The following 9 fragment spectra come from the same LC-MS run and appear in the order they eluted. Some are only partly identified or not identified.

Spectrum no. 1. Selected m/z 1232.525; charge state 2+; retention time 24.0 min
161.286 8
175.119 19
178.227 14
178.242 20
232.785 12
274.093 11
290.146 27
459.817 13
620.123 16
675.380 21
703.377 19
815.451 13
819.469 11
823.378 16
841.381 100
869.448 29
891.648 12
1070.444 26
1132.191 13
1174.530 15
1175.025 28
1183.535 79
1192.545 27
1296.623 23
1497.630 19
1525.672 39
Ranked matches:
1. RGSTTSIPS[+79.9663]PQSDGGDPNQPDDR, probability 0.85
Monoisotopic mass: 2463.0300 Da | Bonds covered: 7 of 22
What each peak is: 175.12: y1; 290.15: y2; 675.38: a7; 703.38: b7; 823.38: y7-H2O; 841.38: y7; 869.45: b9-H3PO4; 1070.44: y10; 1174.53: b11-H2O; 1183.54: precursor-H3PO4++; 1192.55: b11; 1296.62: b13-H3PO4; 1497.63: y14; 1525.67: b16-H3PO4

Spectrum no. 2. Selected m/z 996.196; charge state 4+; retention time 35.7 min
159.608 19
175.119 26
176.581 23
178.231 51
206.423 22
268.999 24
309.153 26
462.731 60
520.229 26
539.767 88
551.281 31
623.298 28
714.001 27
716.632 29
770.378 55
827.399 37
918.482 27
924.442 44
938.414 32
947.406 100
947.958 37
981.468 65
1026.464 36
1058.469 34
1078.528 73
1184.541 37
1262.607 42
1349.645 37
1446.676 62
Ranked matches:
1. [+42.0106]-M[+15.9949]RRDSDMASHIQQPGGHGNPGPAPS[+79.9663]PSPGPGPGPGASER, probability 0.20
2. [+42.0106]-M[+15.9949]RRDS[+79.9663]DMASHIQQPGGHGNPGPAPSPSPGPGPGPGASER, probability 0.15
3. [+42.0106]-M[+15.9949]RRDSDMAS[+79.9663]HIQQPGGHGNPGPAPSPSPGPGPGPGASER, probability 0.10
4. [+42.0106]-MRRDS[+79.9663]DM[+15.9949]ASHIQQPGGHGNPGPAPSPSPGPGPGPGASER, probability 0.10
What each peak is, taking the likeliest candidate: 175.12: y1; 309.15: internal-PGPG; 462.73: y10++; 520.23: internal-PGGHGN; 539.77: y12++; 623.30: y14-NH3++; 770.38: y8; 827.40: y9; 924.44: y10; 981.47: y11; 1058.47: b19-H2O++; 1078.53: y12; 1184.54: y26++; 1262.61: y14

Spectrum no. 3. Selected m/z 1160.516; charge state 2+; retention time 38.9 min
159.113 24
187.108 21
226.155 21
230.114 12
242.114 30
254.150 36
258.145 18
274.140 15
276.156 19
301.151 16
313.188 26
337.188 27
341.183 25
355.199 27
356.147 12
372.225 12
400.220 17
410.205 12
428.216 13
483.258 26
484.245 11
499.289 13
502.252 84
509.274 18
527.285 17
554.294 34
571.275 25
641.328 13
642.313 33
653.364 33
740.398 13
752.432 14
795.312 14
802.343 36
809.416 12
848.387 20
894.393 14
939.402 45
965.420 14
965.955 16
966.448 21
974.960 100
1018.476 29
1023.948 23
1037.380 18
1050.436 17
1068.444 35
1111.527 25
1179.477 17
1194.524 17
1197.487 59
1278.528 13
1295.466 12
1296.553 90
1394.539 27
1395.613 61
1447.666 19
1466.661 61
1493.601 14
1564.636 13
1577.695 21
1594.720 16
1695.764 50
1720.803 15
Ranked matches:
1. SVSPGVTQAVVEEHC[+57.0215]AS[+79.9663]PEEK, probability 0.99
Monoisotopic mass: 2319.0090 Da | Bonds covered: 11 of 20
What each peak is: 159.11: a2; 187.11: b2; 230.11: internal-TQ; 242.11: internal-SPG; 254.15: internal-PGV; 258.15: y2-H2O; 274.14: b3; 276.16: y2; 301.15: internal-TQA; 341.18: internal-VSPG; 355.20: internal-PGVT; 356.15: internal-PEE; 400.22: a5; 410.21: b5-H2O; 428.22: b5; 483.26: internal-PGVTQ; 484.25: y4-H2O; 499.29: a6; 502.25: y4; 509.27: b6-H2O; 527.29: b6; 554.29: internal-PGVTQA; 571.28: y5-H3PO4; 642.31: y6-H3PO4; 802.34: y7-H3PO4; 809.42: b9-H2O; 848.39: y15-H3PO4++; 939.40: y8-H3PO4; 974.96: y18-H3PO4++; 1018.48: y19-H3PO4++; 1023.95: y18++; 1037.38: y8; 1068.44: y9-H3PO4; 1111.53: precursor-H3PO4++; 1197.49: y10-H3PO4; 1295.47: y10; 1296.55: y11-H3PO4; 1394.54: y11; 1395.61: y12-H3PO4; 1466.66: y13-H3PO4; 1493.60: y12; 1564.64: y13; 1594.72: y14-H3PO4; 1695.76: y15-H3PO4; 1720.80: b17-H3PO4

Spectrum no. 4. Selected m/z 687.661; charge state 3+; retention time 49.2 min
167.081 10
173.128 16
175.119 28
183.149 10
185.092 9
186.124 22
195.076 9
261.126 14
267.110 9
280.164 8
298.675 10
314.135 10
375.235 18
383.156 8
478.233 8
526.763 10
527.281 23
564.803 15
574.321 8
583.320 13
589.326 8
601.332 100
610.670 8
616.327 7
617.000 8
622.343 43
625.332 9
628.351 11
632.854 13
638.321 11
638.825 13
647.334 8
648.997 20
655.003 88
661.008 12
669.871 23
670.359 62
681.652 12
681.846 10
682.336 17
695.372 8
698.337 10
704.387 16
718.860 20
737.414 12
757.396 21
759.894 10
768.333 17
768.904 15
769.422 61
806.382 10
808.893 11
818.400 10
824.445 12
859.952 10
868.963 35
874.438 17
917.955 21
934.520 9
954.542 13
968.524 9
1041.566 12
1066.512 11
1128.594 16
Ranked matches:
1. KSLES[+79.9663]PLSSGKVS[+79.9663]PESIR, probability 0.95
Monoisotopic mass: 2059.9592 Da | Bonds covered: 6 of 17
What each peak is: 175.12: y1; 186.12: internal-GK; 314.14: internal-PES; 375.24: y3; 526.76: y9++; 527.28: b5-H3PO4; 564.80: y11-H3PO4++; 583.32: y5-H2O; 601.33: y5; 638.32: b12-H2O++; 638.83: b12-NH3++; 647.33: b12++; 655.00: precursor-H3PO4+++; 669.87: y13-H3PO4++; 670.36: y6-H3PO4; 681.65: precursor-H2O+++; 681.85: b13-H3PO4++; 718.86: y13++; 737.41: b7-H3PO4; 768.33: y6; 769.42: y7-H3PO4; 824.45: b8-H3PO4; 874.44: y16-H3PO4++; 917.96: y17-H3PO4++; 954.54: y9-H3PO4; 968.52: b10-H3PO4; 1041.57: y10-H3PO4; 1128.59: y11-H3PO4

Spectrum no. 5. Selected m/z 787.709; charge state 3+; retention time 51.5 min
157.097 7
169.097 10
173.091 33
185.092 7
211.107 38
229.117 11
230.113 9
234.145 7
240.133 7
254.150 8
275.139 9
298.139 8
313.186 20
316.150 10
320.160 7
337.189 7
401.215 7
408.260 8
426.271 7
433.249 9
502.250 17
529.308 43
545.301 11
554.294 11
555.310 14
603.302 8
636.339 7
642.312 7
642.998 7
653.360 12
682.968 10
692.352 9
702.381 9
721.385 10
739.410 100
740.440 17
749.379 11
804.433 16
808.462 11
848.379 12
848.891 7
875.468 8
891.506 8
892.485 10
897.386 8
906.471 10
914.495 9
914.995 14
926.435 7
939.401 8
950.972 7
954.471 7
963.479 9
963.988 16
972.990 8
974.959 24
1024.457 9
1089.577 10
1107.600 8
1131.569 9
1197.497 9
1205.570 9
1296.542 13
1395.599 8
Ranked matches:
1. TAFPSKLETT[+79.9663]PTTS[+79.9663]PLPERK, probability 0.65
2. TAFPSKLET[+79.9663]TPTTS[+79.9663]PLPERK, probability 0.10
3. TAFPS[+79.9663]KLETTPTTS[+79.9663]PLPERK, probability 0.10
What each peak is, taking the likeliest candidate: 173.09: b2; 313.19: y5-NH3++; 320.16: b3; 529.31: y4; 603.30: y10++; 808.46: y7-H3PO4

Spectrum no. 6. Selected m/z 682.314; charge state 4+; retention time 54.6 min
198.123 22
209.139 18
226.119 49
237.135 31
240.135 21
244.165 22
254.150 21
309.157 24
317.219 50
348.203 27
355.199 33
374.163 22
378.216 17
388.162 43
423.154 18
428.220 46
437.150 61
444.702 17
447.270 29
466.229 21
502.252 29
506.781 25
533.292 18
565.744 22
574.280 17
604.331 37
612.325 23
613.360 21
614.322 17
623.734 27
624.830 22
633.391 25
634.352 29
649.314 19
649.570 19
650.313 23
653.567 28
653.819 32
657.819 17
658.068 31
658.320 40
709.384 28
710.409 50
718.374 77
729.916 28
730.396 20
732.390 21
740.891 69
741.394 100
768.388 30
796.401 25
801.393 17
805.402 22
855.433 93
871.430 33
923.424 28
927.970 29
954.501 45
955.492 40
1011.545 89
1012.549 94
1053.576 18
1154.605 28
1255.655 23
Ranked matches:
1. KS[+79.9663]SS[+79.9663]SVHLMEPQTTVVHNATDGIK, probability 0.20
2. KS[+79.9663]S[+79.9663]SSVHLMEPQTTVVHNATDGIK, probability 0.20
3. KS[+79.9663]SSS[+79.9663]VHLMEPQTTVVHNATDGIK, probability 0.20
4. KSSS[+79.9663]S[+79.9663]VHLMEPQTTVVHNATDGIK, probability 0.10
What each peak is, taking the likeliest candidate: 198.12: b2-H3PO4; 317.22: y3; 388.16: b7-H3PO4++; 428.22: y8++; 437.15: b7++; 444.70: b8-H3PO4++; 533.29: y5; 604.33: y6; 623.73: b10++; 657.82: precursor-H3PO4++++; 658.07: precursor-H3PO4++++ 13C; 658.32: precursor-H3PO4++++ 13C2; 718.37: y7; 740.89: y14++; 741.39: y14++ 13C; 796.40: y15-H2O++; 855.43: y8; 954.50: y9; 1053.58: y10; 1255.66: y12

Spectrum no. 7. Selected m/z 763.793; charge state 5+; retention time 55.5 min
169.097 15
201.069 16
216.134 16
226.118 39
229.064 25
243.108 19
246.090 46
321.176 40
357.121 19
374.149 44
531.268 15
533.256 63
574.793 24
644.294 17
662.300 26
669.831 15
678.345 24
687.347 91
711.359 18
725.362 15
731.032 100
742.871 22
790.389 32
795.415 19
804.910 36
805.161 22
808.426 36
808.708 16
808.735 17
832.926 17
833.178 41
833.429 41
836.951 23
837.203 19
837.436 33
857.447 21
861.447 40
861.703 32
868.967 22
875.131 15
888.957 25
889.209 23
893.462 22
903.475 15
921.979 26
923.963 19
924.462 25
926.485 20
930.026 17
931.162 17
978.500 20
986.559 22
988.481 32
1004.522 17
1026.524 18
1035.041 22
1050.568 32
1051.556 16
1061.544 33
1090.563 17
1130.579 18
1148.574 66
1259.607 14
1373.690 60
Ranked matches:
1. MNQLLS[+79.9663]RTPALSPQRPLTTQQPQSGTLKEPDSSK, probability 0.85
Monoisotopic mass: 3813.9085 Da | Bonds covered: 15 of 33
What each peak is: 169.10: internal-PA; 216.13: y2-H2O; 226.12: internal-PQ; 229.06: b2-NH3; 243.11: internal-NQ; 246.09: b2; 321.18: y3; 357.12: b3-NH3; 374.15: b3; 531.27: y10++; 533.26: y5; 574.79: y11++; 644.29: y6-H2O; 662.30: y6; 678.35: y13-H2O++; 687.35: y13++; 742.87: y14-NH3++; 790.39: y7; 808.43: y22+++; 837.44: y23+++; 875.13: y24+++; 903.48: y8; 926.49: b8-H3PO4; 931.16: y26+++; 1004.52: y9; 1061.54: y10; 1090.56: y20-H2O++; 1130.58: y11-H2O; 1148.57: y11; 1259.61: y12-NH3; 1373.69: y13

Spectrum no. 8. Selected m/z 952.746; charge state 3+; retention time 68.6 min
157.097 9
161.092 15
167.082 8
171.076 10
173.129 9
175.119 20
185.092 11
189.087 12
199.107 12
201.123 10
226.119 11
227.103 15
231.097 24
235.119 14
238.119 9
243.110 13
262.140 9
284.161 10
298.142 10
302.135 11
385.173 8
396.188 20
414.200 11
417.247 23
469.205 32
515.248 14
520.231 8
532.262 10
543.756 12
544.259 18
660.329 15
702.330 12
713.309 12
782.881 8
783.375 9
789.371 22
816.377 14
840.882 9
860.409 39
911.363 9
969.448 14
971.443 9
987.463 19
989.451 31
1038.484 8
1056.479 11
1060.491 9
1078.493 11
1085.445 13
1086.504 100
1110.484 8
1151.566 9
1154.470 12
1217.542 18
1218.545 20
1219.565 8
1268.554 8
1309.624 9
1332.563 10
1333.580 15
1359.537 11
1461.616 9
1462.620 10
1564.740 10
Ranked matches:
1. TEATQGLDYVPSAGTIS[+79.9663]PTSS[+79.9663]LEEDK, probability 0.75
2. TEATQGLDYVPSAGTIS[+79.9663]PTS[+79.9663]SLEEDK, probability 0.05
3. TEATQGLDYVPSAGT[+79.9663]ISPTSS[+79.9663]LEEDK, probability 0.05
What each peak is, taking the likeliest candidate: 231.10: b2; 262.14: y2; 284.16: internal-VPS; 302.14: b3; 385.17: b4-H2O; 414.20: internal-QGLD; 520.23: y4; 702.33: y6-H3PO4; 713.31: y13-H3PO4++; 789.37: y7-H3PO4; 816.38: b8; 840.88: y16-H3PO4++; 987.46: y9-H3PO4; 1060.49: b10-H2O; 1078.49: b10; 1085.45: y9; 1154.47: y10-H3PO4

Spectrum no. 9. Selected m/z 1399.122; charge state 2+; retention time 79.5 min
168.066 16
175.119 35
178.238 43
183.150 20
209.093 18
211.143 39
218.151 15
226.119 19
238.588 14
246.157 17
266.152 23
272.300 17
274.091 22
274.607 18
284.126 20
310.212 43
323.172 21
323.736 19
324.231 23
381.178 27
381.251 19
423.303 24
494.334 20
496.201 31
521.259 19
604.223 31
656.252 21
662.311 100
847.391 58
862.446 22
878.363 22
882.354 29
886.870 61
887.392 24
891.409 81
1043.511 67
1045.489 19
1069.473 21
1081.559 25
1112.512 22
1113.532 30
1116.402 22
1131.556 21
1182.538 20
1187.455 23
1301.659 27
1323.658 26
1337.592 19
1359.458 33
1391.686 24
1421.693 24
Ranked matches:
1. IPIVAQNSEEES[+79.9663]PLS[+79.9663]PVGQPMGMAR, probability 0.85
Monoisotopic mass: 2796.2265 Da | Bonds covered: 10 of 24
What each peak is: 175.12: y1; 183.15: a2; 211.14: b2; 246.16: y2; 310.21: internal-PIV; 324.23: b3; 381.25: internal-PIVA; 423.30: b4; 494.33: b5; 662.31: y6; 847.39: y8; 1043.51: y10; 1081.56: b10

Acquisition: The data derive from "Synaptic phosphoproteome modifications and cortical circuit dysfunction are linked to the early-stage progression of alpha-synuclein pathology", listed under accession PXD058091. organism=Mus musculus. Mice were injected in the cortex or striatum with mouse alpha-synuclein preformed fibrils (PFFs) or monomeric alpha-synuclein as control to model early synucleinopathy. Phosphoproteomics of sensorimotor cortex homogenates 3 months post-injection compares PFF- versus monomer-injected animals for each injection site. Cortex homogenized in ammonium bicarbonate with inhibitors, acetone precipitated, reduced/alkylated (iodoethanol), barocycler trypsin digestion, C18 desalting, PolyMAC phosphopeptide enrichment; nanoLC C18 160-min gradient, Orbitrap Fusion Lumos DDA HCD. The proteins had been digested by trypsin. Acquisition details: instrument Orbitrap Fusion Lumos, fragmentation HCD.